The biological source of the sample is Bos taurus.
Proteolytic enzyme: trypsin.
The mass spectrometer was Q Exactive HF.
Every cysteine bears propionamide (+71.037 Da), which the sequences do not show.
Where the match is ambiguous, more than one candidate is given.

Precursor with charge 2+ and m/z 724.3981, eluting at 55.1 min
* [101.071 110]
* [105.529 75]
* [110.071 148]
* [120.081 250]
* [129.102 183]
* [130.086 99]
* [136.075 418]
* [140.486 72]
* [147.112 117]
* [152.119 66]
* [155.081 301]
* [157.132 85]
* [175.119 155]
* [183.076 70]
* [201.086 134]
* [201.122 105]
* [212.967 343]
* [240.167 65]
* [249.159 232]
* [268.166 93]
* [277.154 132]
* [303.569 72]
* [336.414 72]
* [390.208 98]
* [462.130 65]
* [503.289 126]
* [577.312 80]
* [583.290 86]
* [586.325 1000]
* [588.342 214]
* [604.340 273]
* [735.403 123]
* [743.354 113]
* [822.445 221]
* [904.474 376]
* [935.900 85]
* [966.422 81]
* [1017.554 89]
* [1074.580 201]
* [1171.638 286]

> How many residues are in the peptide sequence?
The peptide has 14 residues.

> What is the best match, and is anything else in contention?
IYPGISNVTLGGTR (confident, 99%)

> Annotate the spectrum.
136.075 immonium Y | 155.081 PG internal | 175.119 y1 | 201.122 IS internal | 249.159 a2 | 268.166 PGI internal | 277.154 b2 | 390.208 y4 | 503.289 y5 | 577.312 y12-H2O^2 | 586.325 y12^2 | 604.340 y6 | 904.474 y9 | 1017.554 y10 | 1074.580 y11 | 1171.638 y12

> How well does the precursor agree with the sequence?
The calculated m/z comes out at 724.3988, for an error of -1.0 ppm.